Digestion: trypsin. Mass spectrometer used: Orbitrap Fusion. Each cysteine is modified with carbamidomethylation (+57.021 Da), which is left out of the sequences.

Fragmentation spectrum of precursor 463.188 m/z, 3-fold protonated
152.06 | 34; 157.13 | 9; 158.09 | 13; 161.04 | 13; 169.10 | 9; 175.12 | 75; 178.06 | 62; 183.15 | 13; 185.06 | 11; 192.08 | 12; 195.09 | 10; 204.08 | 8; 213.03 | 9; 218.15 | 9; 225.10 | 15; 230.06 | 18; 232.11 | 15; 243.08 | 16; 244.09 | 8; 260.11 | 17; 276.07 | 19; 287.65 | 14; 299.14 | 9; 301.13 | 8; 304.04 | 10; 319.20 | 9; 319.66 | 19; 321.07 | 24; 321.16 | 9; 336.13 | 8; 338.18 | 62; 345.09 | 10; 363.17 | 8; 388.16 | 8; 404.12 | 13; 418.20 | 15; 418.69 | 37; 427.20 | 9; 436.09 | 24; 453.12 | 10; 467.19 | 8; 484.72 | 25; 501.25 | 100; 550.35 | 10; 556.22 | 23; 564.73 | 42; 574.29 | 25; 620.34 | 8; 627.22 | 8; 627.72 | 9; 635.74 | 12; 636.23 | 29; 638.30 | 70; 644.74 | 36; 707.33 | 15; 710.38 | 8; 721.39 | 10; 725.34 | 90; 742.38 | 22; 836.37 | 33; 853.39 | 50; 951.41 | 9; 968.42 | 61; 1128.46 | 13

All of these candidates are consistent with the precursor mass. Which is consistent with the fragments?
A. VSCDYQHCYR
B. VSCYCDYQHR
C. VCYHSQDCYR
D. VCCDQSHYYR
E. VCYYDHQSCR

Candidate D. b and y ions matched to peaks: 3 for A, 2 for B, 7 for C, 15 for D and 5 for E.

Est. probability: 0.99
Fragment annotation: 175.12 y_1 | 338.18 y_2 | 501.25 y_3 | 638.30 y_4 | 319.66 y_4++ | 725.34 y_5 | 363.17 y_5++ | 853.39 y_6 | 427.20 y_6++ | 968.42 y_7 | 484.72 y_7++ | 1128.46 y_8 | 564.73 y_8++ | 644.74 y_9++ | 260.11 b_2 | 158.09 y_1-NH3 | 321.16 y_2-NH3 | 707.33 y_5-H2O | 836.37 y_6-NH3 | 418.20 y_6-H2O++ | 418.69 y_6-NH3++ | 556.22 y_8-NH3++ | 635.74 y_9-H2O++ | 636.23 y_9-NH3++ | 232.11 a_2 | 225.10 int SH | 244.09 int DQ | 276.07 int CD | 301.13 int HY | 321.07 int CC | 388.16 int SHY | 404.12 int CDQ | 436.09 int CCD